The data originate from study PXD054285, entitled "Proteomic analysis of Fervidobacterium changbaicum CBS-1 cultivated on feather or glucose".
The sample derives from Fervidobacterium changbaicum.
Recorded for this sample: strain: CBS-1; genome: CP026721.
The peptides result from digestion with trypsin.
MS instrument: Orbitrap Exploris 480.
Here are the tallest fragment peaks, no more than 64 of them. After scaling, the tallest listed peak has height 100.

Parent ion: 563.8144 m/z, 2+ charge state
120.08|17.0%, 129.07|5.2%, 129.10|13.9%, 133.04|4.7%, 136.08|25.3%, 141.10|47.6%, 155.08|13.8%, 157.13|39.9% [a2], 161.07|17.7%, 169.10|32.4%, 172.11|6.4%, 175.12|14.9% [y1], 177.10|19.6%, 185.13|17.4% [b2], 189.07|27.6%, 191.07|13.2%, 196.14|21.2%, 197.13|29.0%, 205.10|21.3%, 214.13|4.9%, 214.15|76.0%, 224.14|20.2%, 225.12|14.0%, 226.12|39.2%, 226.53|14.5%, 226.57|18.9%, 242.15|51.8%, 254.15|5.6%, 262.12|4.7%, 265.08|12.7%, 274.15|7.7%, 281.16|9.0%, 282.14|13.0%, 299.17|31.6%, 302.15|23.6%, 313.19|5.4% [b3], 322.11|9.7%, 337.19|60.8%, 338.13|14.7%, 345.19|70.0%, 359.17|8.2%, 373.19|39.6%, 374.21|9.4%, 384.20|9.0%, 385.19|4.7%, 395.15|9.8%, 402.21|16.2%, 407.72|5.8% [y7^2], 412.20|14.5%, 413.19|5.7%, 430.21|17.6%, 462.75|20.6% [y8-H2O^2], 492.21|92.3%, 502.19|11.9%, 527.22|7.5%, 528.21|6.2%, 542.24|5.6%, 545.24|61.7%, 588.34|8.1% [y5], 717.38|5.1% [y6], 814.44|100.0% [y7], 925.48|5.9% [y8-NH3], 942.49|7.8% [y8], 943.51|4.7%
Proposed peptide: AIQPETIAQR (99%)
Modifications: none | Elemental formula: C48H83N15O16 | Theoretical neutral mass: 1125.6142 Da | Backbone bonds with an ion: 5 of 9 | Protein: Putative regulatory protein CBS1_07360 (CBS1_07360, A0ABX5QTU3) | Location: 66-75 | Taxon: Fervidobacterium changbaicum | Precursor neutral mass: 1125.614 Da | Specificity: one end was not made by the enzyme | Residues whose order the peaks leave open: A1-I2, T6-Q9